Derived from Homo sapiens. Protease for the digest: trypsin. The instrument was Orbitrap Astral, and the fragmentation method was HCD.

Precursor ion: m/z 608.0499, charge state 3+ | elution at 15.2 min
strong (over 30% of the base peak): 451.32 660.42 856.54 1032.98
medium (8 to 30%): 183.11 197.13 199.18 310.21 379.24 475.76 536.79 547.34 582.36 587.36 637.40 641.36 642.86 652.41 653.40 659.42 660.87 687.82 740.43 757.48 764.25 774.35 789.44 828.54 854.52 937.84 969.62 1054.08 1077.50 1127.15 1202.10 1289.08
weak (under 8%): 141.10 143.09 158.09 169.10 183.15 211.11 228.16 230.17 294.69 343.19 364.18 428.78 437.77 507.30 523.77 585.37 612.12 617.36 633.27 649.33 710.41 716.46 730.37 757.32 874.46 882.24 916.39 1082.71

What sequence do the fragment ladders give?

The precursor ion at m/z 608.0499 carries charge 3+, so its neutral mass is 1821.128 Da.

The y ladder begins at 19.018 (water plus a proton) and is read from the C-terminus:
y1 451.32: +432.30 = K(+304.21)
y2 582.36: +131.04 = M
y3 653.40: +71.04 = A
y4 740.43: +87.03 = S
Gap from the last y ion to MH+: 1081.71 = an unresolved gap

b series, N-terminal residue first, counted from a proton (1.007):
b2 547.34: +546.33 = a gap that may be E + L/I, after taking off the terminal +304.21 (this step gives no order)
b3 660.42: +113.08 = L/I
b4 757.48: +97.06 = P
b5 856.54: +99.06 = V
b6 969.62: +113.08 = L/I
b7 1082.71: +113.09 = L/I

From these steps alone: {546.33}LPVLLSAMK[TMTpro]. Read L as L or I.

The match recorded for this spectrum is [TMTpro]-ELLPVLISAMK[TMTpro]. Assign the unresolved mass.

546.33 = [TMTpro]-EL (calculated 546.334)
Peptide mass: 1821.129 Da (calculated).

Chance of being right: 0.99
Peaks accounted for:
660.42	b(3)
856.54	b(5)
451.32	y(1)
582.36	y(2)
547.34	b(2)
740.43	y(4)
653.40	y(3)
969.62	b(6)
757.48	b(4)
310.21	int. LPV
1082.71	b(7)